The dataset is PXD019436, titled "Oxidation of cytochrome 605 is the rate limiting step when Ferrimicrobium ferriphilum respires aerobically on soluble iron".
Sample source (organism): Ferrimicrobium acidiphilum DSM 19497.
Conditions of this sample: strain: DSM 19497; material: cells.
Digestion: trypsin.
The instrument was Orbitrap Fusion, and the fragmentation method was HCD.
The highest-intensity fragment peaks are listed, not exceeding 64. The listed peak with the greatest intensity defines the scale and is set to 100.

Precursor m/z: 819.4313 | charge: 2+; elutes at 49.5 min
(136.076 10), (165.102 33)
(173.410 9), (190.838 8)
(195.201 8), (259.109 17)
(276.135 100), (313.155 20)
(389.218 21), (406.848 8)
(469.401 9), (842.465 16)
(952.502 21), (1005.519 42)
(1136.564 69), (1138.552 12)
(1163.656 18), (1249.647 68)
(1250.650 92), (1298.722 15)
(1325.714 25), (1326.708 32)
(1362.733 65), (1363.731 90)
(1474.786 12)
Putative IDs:
1. FQILMYRPLYFF (confidence 0.99)
PTMs: none | Chemical formula: C84H116N16O16S | Error: +0.3 ppm | Matched intensity: 84% | Cleavages seen: 7 of 11 | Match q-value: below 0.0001 | From protein: Periplasmic oligopeptide-binding protein (oppA, A0A0D8FXN5) | Location: 89-100 | Protein's organism: Ferrimicrobium acidiphilum | Precursor neutral mass: 1636.848 Da | Specificity: one end was not made by the enzyme | Order not fixed by the main ion series: F1-Q2, P8-Y10
Fragment assignments:
313.16: y2
842.47: y6
1005.52: y7
1136.56: y8
1249.65: y9
1362.73: y10
276.14: b2
389.22: b3
952.50: b7
1325.71: b10
259.11: b2-NH3
136.08: imm(Y)
1250.65: y9 iso1
1326.71: b10 iso1
1363.73: y10 iso1